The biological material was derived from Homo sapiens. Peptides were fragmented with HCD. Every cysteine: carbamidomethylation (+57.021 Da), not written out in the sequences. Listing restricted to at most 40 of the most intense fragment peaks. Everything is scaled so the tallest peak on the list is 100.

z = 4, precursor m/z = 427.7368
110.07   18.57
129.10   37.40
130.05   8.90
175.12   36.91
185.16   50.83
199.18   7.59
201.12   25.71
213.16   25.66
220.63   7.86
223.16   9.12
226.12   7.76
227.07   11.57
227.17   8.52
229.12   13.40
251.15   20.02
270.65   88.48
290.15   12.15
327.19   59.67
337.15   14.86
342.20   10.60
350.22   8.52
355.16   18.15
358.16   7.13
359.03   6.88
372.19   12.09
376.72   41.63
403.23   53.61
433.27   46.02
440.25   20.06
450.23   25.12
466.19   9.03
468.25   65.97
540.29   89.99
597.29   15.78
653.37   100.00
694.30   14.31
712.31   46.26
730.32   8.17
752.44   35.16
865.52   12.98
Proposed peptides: {"EDKIEDILVLHLDR": 0.99}
Matched intensity: 85%; Bonds covered: 8 of 13; Observed mass: 1706.918 Da
Assigned peaks: 110.07 (H immonium), 175.12 (y1), 185.16 (internal LV-28), 199.18 (internal IL-28), 201.12 (internal DI-28), 213.16 (internal LV), 223.16 (internal LH-28), 227.07 (b2-18), 227.17 (internal IL), 229.12 (internal DI), 251.15 (internal LH), 270.65 (y4^2+), 290.15 (y2), 327.19 (y5^2+), 342.20 (internal DIL), 350.22 (internal VLH), 355.16 (b3-18), 358.16 (internal IED), 376.72 (y6^2+), 403.23 (y3), 433.27 (y7^2+), 468.25 (b4-18), 540.29 (y4), 597.29 (b5-18), 653.37 (y5), 712.31 (b6-18), 730.32 (b6), 752.44 (y6), 865.52 (y7)